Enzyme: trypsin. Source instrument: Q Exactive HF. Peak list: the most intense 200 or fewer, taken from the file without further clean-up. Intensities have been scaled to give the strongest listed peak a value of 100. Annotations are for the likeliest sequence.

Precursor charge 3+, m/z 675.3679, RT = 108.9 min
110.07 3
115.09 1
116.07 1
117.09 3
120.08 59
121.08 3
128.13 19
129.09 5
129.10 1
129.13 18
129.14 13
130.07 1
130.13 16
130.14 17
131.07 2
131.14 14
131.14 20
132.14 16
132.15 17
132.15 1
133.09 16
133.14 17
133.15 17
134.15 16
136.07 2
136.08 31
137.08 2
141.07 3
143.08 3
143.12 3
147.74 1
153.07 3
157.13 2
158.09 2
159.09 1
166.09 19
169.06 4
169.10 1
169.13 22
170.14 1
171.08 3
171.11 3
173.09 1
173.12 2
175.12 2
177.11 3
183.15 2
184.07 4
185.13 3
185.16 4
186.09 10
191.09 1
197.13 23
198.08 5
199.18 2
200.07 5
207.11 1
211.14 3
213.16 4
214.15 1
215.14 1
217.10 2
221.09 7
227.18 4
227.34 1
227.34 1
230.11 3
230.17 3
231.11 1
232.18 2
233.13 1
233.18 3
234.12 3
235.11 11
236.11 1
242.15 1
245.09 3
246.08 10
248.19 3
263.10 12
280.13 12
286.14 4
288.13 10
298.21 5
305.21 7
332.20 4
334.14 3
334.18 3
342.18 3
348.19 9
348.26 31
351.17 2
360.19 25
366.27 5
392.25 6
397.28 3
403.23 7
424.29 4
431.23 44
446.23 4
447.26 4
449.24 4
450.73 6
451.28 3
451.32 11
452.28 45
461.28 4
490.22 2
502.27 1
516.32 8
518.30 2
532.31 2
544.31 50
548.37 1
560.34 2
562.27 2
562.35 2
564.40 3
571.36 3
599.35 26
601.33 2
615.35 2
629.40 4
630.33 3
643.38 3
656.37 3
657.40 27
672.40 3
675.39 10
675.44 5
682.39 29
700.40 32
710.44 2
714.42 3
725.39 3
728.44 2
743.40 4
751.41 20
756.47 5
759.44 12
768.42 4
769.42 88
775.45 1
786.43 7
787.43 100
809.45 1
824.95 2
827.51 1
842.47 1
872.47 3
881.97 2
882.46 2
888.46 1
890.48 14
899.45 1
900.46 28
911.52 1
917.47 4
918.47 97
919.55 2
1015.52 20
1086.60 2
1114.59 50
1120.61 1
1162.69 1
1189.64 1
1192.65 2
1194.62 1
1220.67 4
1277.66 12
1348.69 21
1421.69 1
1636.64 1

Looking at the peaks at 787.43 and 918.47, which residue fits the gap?
The residue matching the gap of 131.04 is methionine (M), residue mass 131.04.

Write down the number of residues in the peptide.
It has 15 residues.

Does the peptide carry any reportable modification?
Yes. To be listed: a TMTpro tag on the N-terminus.

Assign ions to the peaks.
166.09: y1 +F | 280.13: y2 +N | 351.17: y3 +A | 452.28: b1 +[+304.2071]-F | 599.35: b2 +F | 700.40: b3 +T | 787.43: b4 +S | 918.47: b5 +M | 1015.52: b6 +P | 1114.59: b7 +V | 1277.66: b8 +Y | 1348.69: b9 +A | 263.10: y2-NH3 | 334.14: y3-NH3 | 682.39: b3-H2O | 769.42: b4-H2O | 900.46: b5-H2O | 424.29: a1 | 571.36: a2 | 672.40: a3 | 759.44: a4 | 890.48: a5 | 1086.60: a7 | 143.12: int. VA-CO | 157.13: int. AI-CO | 158.09: int. AN-CO | 169.13: int. PV-CO | 171.11: int. VA | 185.13: int. AI | 185.16: int. IV-CO | 186.09: int. AN | 197.13: int. PV | 199.18: int. II-CO | 207.11: int. YA-CO | 213.16: int. IV | 227.18: int. II | 235.11: int. YA | 298.21: int. AII | 334.18: int. VYA | 348.19: int. YAI | 360.19: int. PVY | 397.28: int. AIIV | 431.23: int. PVYA | 447.26: int. VYAI | 461.28: int. YAII | 544.31: int. PVYAI | 657.40: int. PVYAII | 120.08: imm. F | 136.08: imm. Y | 305.21: tag ion | 128.13: reporter ion | 129.13: reporter ion | 129.14: reporter ion | 130.13: reporter ion | 130.14: reporter ion | 131.14: reporter ion | 131.14: reporter ion | 132.14: reporter ion | 132.15: reporter ion | 132.15: reporter ion | 133.14: reporter ion | 133.15: reporter ion | 134.15: reporter ion | 121.08: imm. F isotope | 137.08: imm. Y isotope | 170.14: int. PV-CO isotope | 236.11: int. YA isotope

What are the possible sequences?
[+304.2071]-FFTSMPVYAIIVANF
Chance of being right: 99%
Next best: nothing close

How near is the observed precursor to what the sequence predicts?
Computed m/z 675.3677, giving +0.3 ppm error.